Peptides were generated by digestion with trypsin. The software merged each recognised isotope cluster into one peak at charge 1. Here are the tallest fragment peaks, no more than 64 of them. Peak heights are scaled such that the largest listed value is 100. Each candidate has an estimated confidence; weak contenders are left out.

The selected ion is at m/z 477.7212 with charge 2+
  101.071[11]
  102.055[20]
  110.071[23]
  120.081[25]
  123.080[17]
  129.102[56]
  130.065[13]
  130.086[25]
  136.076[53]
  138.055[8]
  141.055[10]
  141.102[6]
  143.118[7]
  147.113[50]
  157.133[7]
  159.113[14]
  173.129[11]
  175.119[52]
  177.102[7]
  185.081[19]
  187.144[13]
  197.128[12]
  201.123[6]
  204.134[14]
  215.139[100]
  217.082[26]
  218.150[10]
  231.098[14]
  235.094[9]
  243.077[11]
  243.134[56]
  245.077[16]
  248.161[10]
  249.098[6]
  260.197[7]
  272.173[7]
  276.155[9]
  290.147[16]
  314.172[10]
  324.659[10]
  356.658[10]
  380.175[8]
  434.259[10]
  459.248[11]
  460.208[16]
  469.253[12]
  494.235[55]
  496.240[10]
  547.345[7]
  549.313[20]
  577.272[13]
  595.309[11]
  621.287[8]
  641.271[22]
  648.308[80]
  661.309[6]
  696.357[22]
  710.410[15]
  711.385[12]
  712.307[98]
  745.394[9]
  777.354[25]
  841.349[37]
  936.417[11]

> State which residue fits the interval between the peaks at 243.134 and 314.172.
Peak-to-peak difference 71.038; matches alanine (A), residue mass 71.037.

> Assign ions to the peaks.
175.119 y1 +R, 290.147 y2 +D, 494.235 y4 +GF, 641.271 y5 +M[Oxidation], 712.307 y6 +A, 356.658 y6^2, 841.349 y7 +E, 243.134 b2 +LE, 314.172 b3 +A, 577.272 y5-CH4SO, 648.308 y6-CH4SO, 324.659 y6-CH4SO^2, 777.354 y7-CH4SO, 215.139 a2, 102.055 immonium E, 120.081 immonium F

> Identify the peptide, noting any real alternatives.
  LEAM[Oxidation]GFDR (0.99)